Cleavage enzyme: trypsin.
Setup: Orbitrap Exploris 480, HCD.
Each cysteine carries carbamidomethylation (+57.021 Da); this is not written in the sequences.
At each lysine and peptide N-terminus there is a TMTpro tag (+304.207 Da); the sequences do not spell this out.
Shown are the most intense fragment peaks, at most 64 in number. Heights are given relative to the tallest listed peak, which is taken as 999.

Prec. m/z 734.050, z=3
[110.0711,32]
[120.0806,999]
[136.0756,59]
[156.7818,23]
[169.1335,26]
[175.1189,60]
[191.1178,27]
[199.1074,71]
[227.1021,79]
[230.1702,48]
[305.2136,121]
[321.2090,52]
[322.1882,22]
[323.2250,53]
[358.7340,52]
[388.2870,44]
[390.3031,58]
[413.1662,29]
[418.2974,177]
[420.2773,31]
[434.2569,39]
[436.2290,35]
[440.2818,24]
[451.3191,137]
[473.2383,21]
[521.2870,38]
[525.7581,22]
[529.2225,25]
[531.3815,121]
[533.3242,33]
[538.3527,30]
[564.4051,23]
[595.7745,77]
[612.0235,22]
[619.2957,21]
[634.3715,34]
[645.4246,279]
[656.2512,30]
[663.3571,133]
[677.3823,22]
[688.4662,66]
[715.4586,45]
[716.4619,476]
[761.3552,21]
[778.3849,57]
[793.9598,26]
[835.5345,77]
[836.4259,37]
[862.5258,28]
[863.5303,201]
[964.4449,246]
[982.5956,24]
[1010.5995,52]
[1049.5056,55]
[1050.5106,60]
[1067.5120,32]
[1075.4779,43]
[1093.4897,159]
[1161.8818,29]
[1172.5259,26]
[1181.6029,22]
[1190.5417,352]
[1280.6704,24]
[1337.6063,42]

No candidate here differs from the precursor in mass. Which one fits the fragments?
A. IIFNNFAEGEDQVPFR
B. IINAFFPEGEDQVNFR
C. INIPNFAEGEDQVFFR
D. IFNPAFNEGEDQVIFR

(B)
A count of matched b and y ions gives 4 for A, 16 for B, 4 for C and 4 for D.

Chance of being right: 99%
Peaks accounted for: y1+ (175.1189); y2+ (322.1882); y3+ (436.2290); y5+ (663.3571); y6+ (778.3849); y8+ (964.4449); y9+ (1093.4897); y10+ (1190.5417); y10++ (595.7745); y11+ (1337.6063); b1+ (418.2974); b2+ (531.3815); b3+ (645.4246); b4+ (716.4619); b5+ (863.5303); b6+ (1010.5995); y6-NH3+ (761.3552); y9-H2O+ (1075.4779); y10-H2O+ (1172.5259); a1+ (390.3031); a4+ (688.4662); a5+ (835.5345); PE-CO internal (199.1074); PE internal (227.1021); PEGE internal (413.1662); PEGEDQ internal (656.2512); immonium F (120.0806); intact tag (305.2136)